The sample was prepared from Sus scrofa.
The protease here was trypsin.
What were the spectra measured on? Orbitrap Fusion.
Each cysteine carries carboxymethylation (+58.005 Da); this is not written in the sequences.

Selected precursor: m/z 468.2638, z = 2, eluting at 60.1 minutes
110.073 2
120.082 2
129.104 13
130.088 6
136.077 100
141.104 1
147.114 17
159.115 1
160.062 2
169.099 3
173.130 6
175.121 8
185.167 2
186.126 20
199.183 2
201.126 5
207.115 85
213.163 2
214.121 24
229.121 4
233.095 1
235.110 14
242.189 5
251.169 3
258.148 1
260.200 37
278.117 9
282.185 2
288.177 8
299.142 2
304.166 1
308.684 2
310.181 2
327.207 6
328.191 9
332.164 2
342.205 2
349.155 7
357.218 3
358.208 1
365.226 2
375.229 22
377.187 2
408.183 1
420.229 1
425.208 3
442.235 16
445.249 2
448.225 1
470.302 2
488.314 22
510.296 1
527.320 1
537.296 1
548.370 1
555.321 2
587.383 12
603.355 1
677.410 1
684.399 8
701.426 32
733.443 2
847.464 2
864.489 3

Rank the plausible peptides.
AYNVIDLK, 0.99

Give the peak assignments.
[(129.104, "y_1-H2O"), (130.088, "y_1-NH3"), (136.077, "imm(Y)"), (147.114, "y_1"), (185.167, "int(VI-CO)"), (186.126, "int(NV-CO)"), (201.126, "int(ID-CO)"), (207.115, "a_2"), (213.163, "int(VI)"), (214.121, "int(NV)"), (229.121, "int(ID)"), (235.110, "b_2"), (242.189, "y_2-H2O"), (260.200, "y_2"), (278.117, "int(YN)"), (327.207, "int(NVI)"), (328.191, "int(VID)"), (342.205, "int(IDL)"), (349.155, "b_3"), (357.218, "y_3-H2O"), (375.229, "y_3"), (377.187, "int(YNV)"), (420.229, "a_4"), (442.235, "int(NVID)"), (448.225, "b_4"), (470.302, "y_4-H2O"), (488.314, "y_4"), (587.383, "y_5"), (684.399, "y_6-NH3"), (701.426, "y_6"), (847.464, "y_7-NH3"), (864.489, "y_7")]